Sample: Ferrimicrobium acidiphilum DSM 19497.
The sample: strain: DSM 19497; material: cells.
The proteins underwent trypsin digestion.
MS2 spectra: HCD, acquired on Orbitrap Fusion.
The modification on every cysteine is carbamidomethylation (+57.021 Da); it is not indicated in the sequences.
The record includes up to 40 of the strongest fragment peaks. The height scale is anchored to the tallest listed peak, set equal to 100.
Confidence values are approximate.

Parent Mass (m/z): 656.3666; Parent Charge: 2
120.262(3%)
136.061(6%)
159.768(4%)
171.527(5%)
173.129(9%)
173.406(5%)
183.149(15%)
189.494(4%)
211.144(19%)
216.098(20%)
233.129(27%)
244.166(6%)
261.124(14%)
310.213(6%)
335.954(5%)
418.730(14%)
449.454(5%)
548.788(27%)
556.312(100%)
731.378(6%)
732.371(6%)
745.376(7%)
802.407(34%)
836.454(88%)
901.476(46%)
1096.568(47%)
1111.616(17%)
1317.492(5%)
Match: SIPIVGANSTQPK 0.90
Modified residues: none; Formula: C57H98N16O19; Precursor error: -0.6 ppm; Bonds covered: 5 of 12; Protein's organism: Ferrimicrobium acidiphilum; Cleavage: one end was not made by the enzyme
What each peak is: 244.166 (y_2); 745.376 (y_7); 802.407 (y_8); 901.476 (y_9); 1111.616 (y_11); 556.312 (y_11^2); 173.129 (a_2); 183.149 (IP-28 internal); 211.144 (IP internal); 310.213 (PIV internal)